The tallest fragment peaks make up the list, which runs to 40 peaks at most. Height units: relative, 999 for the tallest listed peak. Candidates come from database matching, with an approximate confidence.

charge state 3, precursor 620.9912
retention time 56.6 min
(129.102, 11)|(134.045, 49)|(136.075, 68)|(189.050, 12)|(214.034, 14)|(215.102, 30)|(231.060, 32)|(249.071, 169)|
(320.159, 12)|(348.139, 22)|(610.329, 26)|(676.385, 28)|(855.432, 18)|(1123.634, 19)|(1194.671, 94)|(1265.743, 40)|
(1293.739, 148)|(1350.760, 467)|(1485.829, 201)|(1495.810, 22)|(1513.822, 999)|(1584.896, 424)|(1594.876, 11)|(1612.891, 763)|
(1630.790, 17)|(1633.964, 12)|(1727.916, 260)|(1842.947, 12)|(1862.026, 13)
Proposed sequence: RPGLGEPRFIAVGYVDD
Probability: 99%
PTMs: none; Calculated monoisotopic mass: 1859.9530 Da; Bond coverage: 8 of 16; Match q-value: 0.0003; Precursor neutral mass: 1859.952 Da; Residues whose order the peaks leave open: R1-E6, P7-I10
Identified fragments: 134.05 (y1 +D), 249.07 (y2 +D), 348.14 (y3 +V), 610.33 (b6), 1123.63 (b10), 1194.67 (b11 +A), 1293.74 (b12 +V), 1350.76 (b13 +G), 1513.82 (b14 +Y), 1612.89 (b15 +V), 1727.92 (b16 +D), 231.06 (y2-H2O), 1495.81 (b14-H2O), 1594.88 (b15-H2O), 1265.74 (a12), 1485.83 (a14), 1584.90 (a15), 215.10 (int VD), 320.16 (int VGY), 136.08 (imm Y)

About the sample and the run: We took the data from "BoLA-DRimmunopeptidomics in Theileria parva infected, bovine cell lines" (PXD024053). The sample was sourced from Bos taurus. Note that the peptides were measured with no protease digestion.